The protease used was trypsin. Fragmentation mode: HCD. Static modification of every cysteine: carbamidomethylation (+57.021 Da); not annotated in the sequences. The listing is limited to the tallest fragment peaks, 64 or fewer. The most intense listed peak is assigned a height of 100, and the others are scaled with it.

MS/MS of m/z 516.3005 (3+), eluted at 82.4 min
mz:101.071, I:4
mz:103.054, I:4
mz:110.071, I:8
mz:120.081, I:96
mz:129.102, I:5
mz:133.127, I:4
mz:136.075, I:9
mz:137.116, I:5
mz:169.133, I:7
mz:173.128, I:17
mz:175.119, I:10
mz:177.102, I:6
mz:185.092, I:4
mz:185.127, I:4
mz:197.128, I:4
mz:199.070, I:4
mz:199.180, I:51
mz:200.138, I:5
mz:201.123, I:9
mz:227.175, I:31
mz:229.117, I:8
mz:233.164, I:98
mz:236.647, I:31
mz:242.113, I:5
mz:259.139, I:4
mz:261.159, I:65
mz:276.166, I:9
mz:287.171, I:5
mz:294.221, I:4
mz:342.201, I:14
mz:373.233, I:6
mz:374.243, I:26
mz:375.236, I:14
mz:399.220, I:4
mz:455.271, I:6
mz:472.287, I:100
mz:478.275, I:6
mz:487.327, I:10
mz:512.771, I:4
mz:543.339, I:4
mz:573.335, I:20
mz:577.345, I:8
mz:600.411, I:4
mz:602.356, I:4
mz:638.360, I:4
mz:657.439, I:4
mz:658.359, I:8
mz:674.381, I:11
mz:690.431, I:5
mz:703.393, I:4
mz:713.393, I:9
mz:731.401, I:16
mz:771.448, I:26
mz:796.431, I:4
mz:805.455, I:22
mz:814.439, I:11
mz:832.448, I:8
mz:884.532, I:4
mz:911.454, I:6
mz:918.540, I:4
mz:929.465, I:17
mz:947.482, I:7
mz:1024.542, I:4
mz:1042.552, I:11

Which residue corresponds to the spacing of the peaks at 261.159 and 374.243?
Delta = 113.084; match: leucine or isoleucine (L/I) (residue mass 113.084).

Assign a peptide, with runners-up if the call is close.
LFILLDTGTTPVTR - 0.99

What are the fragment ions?
120.081: imm. F; 169.133: int(PV-CO); 173.128: int(VT-CO); 175.119: y1; 197.128: int(PV); 199.180: int(IL-CO); 201.123: int(VT); 227.175: int(IL); 229.117: int(LD); 233.164: a2; 236.647: y4^2+; 259.139: y2-NH3; 261.159: b2; 276.166: y2; 287.171: y5^2+; 342.201: int(LLD); 374.243: b3; 375.236: y3; 399.220: int(TTPV); 472.287: y4; 487.327: b4; 573.335: y5; 600.411: b5; 674.381: y6; 713.393: y7-H2O; 731.401: y7; 814.439: y8-H2O; 832.448: y8; 929.465: y9-H2O; 947.482: y9; 1042.552: y10-H2O

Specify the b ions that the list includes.
b2, b3, b4 and b5.

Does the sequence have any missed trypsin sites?
No.